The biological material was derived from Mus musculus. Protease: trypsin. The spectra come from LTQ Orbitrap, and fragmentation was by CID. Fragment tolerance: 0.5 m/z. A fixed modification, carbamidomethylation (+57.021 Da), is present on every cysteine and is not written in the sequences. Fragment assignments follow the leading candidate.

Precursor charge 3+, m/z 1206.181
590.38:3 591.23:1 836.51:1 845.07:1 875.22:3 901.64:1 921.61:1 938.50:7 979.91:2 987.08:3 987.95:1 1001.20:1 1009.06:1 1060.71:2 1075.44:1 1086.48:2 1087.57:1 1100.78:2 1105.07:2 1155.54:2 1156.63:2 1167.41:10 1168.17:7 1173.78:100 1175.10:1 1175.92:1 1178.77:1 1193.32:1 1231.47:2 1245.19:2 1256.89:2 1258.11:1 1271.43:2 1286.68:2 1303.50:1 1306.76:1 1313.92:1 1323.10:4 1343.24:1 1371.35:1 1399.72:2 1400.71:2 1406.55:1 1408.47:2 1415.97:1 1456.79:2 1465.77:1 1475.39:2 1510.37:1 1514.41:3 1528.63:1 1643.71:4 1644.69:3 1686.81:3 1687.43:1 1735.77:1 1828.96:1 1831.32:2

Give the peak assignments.
590.38: y5
1400.71: y25++
1086.48: b10
1399.72: b13
1643.71: b15
1156.63: b21++
938.50: y17-H3PO4++
1686.81: b31-H3PO4++
1173.78: precursor-H3PO4+++
591.23: y5 M+1
1087.57: b10 M+1
1644.69: b15 M+1

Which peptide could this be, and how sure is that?
MGPFVERGPDEAIEDGEEGS[+79.9663]EDDAEWVVTKDK
Conf.: 90%
Also possible: MGPFVERGPDEAIEDGEEGSEDDAEWVVT[+79.9663]KDK 5%
Same sequence; the site is what is uncertain.

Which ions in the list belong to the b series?
b10, b13, b15 and b21.

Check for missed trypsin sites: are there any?
2, on the C-terminal side of R7 and K30.

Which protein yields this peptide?
EH domain-containing protein 2 (Ehd2, Q8BH64), residues 419 to 450.